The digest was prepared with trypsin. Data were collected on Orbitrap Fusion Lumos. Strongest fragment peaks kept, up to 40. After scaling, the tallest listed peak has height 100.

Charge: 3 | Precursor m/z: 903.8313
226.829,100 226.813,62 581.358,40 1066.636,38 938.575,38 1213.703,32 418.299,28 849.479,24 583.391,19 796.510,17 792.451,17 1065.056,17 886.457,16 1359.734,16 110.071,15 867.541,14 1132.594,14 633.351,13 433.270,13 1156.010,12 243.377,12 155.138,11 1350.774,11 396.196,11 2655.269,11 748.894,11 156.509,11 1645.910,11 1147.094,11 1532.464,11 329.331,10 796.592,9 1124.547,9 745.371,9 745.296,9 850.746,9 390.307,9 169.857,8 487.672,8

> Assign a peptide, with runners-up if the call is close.
(tmtpro)-LYPNGPADINHFQAAGGVPVLVR, confident

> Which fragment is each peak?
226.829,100[n/a] 226.813,62[n/a] 581.358,40[b2] 1066.636,38[y11] 938.575,38[y10] 1213.703,32[y12] 418.299,28[b1] 849.479,24[b5] 583.391,19[y5] 796.510,17[y8] 792.451,17[b4] 1065.056,17[y21++] 886.457,16[b13++] 1359.734,16[b10] 110.071,15[imm. H] 867.541,14[y9] 1132.594,14[b8] 633.351,13[n/a] 433.270,13[n/a] 1156.010,12[n/a] 243.377,12[n/a] 155.138,11[n/a] 1350.774,11[y13] 396.196,11[n/a] 2655.269,11[n/a] 748.894,11[b11++] 156.509,11[n/a] 1645.910,11[n/a] 1147.094,11[n/a] 1532.464,11[n/a] 329.331,10[n/a] 796.592,9[n/a] 1124.547,9[n/a] 745.371,9[n/a] 745.296,9[n/a] 850.746,9[n/a] 390.307,9[a1] 169.857,8[n/a] 487.672,8[n/a]

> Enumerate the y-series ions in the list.
y5, y8, y9, y10, y11, y12, y13 and y21.

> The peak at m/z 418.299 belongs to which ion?
Ion: b1. m/z: 418.299. Corresponds to the first residue (L), charge 1+.

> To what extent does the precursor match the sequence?
Using the theoretical m/z of 903.8314, one obtains an error of -0.1 ppm.

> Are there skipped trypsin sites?
No.